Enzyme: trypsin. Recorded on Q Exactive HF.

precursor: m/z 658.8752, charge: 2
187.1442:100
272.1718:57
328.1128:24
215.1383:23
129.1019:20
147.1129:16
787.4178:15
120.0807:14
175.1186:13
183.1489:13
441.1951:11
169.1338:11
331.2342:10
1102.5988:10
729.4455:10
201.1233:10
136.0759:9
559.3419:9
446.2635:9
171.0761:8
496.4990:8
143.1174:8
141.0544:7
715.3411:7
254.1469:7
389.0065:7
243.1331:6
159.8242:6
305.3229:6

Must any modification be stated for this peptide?
No, nothing to report.

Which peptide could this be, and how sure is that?
TITSNAAVLDALK - almost certain, 99%

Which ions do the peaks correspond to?
y1 (147.11); y3 (331.23); y4 (446.26); y5 (559.34); y7 (729.45); y11 (1102.60); b2 (215.14); y1-H2O (129.10); a2 (187.14)

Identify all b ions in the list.
b2.

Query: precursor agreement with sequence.
The m/z should be 658.8746 in theory, so the error is +0.8 ppm.

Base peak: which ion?
Assignment for m/z 187.1442: a2, i.e. the first 2 residues (TI), charge 1+, minus CO.

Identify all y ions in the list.
y1, y3, y4, y5, y7 and y11.